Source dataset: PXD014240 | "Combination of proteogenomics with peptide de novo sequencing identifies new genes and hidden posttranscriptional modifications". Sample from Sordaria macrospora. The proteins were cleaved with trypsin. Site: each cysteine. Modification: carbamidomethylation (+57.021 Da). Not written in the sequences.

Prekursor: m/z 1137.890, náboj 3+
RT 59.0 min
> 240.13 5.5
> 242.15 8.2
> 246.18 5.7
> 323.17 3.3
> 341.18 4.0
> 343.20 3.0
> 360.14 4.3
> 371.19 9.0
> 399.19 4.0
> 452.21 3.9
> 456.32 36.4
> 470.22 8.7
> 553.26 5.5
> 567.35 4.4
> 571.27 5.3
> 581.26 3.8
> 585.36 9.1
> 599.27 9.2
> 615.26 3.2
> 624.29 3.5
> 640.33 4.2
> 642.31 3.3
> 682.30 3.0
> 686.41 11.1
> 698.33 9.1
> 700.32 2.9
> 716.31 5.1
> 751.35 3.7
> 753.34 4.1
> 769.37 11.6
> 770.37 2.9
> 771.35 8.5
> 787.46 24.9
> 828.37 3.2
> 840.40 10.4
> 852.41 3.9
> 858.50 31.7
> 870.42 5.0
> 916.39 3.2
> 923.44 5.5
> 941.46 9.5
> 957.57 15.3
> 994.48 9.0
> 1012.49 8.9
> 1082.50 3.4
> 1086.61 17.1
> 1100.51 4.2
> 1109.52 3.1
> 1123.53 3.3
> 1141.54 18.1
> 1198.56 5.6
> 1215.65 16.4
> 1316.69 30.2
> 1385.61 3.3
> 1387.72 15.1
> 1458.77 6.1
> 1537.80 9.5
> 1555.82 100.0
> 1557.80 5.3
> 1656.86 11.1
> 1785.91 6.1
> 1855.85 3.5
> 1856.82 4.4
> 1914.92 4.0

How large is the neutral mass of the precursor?
The m/z less the proton mass (1.00728), all multiplied by 3, is 3410.648 Da.

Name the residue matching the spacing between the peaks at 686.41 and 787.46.
The match is threonine (T): gap 101.05, residue mass 101.05.

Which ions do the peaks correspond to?
246.18 [y2 +VK] | 456.32 [y4 +PI] | 585.36 [y5 +E] | 686.41 [y6 +T] | 787.46 [y7 +T] | 858.50 [y8 +A] | 957.57 [y9 +V] | 1086.61 [y10 +E] | 1215.65 [y11 +E] | 1316.69 [y12 +T] | 1387.72 [y13 +A] | 1458.77 [y14 +A] | 1555.82 [y15 +P] | 1656.86 [y16 +T] | 1785.91 [y17 +E] | 242.15 [b3 +AAV] | 371.19 [b4 +E] | 640.33 [b7 +PAT] | 769.37 [b8 +E] | 840.40 [b9 +A] | 941.46 [b10 +T] | 1012.49 [b11 +A] | 1141.54 [b12 +E] | 1198.56 [b13 +G] | 1856.82 [b19] | 567.35 [y5-H2O] | 1537.80 [y15-H2O] | 751.35 [b8-H2O] | 923.44 [b10-H2O] | 994.48 [b11-H2O] | 1123.53 [b12-H2O] | 343.20 [a4] | 240.13 [internal PAA] | 341.18 [internal TPAA] | 360.14 [internal TEE] | 399.19 [internal EPAT] | 470.22 [internal PATEA] | 571.27 [internal PATEAT] | 599.27 [internal PAATEE]

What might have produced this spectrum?
1. AAVEPATEATAEGPTTEETPAATEEVATTEPIVK	firm, 99%

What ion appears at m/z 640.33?
Peak m/z 640.33 -> b7: the first 7 residues (AAVEPAT), charge 1+.

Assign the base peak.
That peak, m/z 1555.82, is y15: the last 15 residues (PAATEEVATTEPIVK), charge 1+.

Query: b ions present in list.
b3, b4, b7, b8, b9, b10, b11, b12, b13 and b19.